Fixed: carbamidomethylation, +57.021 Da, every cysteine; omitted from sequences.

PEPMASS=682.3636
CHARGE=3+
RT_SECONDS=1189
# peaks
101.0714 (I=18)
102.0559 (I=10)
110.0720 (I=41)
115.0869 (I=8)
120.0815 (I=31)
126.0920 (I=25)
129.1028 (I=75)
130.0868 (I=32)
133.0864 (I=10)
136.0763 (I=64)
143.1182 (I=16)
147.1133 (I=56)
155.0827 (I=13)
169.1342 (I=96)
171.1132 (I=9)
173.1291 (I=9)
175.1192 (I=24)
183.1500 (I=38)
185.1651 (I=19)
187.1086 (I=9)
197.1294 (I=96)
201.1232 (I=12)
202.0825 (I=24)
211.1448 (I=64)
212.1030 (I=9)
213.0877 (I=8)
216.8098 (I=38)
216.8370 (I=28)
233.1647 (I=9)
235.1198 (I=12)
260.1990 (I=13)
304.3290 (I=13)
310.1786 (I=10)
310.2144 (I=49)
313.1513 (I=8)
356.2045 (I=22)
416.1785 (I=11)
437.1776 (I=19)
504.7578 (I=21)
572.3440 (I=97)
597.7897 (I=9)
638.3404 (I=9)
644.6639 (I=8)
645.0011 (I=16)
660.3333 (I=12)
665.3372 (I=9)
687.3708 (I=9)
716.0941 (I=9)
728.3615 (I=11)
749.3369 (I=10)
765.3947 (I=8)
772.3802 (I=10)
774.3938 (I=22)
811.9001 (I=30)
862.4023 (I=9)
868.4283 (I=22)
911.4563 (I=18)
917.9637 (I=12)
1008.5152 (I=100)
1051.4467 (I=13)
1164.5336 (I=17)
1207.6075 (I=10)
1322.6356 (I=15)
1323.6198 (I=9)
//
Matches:
1) IPVISNVDAQPHSDPNTIK [confident, 99%]
Calculated monoisotopic mass: 2044.0589 Da
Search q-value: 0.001
Precursor neutral mass: 2044.069 Da
Residues whose order the peaks leave open: S5-V7, A9-Q10, P15-T17
Marked peaks: 147.11 y1+, 260.20 y2+, 572.34 y5+, 687.37 y6+, 774.39 y7+, 911.46 y8+, 1008.52 y9+, 504.76 y9++, 1207.61 y11+, 1322.64 y12+, 811.90 y15++, 868.43 y16++, 917.96 y17++, 644.66 y18+++, 211.14 b2+, 310.21 b3+, 129.10 y1-H2O+, 130.09 y1-NH3+, 728.36 b14-H2O++, 183.15 a2+, 169.13 PV-CO internal, 173.13 IS-CO internal, 197.13 PV internal, 201.12 IS internal, 202.08 SN internal, 212.10 PN internal, 213.09 DP internal, 235.12 PH internal, 313.15 PNT internal, 416.18 SNVD internal, 437.18 PHSD internal, 101.07 imm(Q), 110.07 imm(H), 645.00 y18+++ M+1, 1323.62 y12+ M+1

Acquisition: This one is from Zea mays. Conditions of this sample: strain: Qingnong-11; material: young leaves; time: four-leaf stage; setting: greenhouse, 25 °C; extract: anti-malonyllysine antibody enrichment of tryptic peptides. The proteins underwent trypsin digestion. Acquisition details: instrument Q Exactive Plus, fragmentation HCD.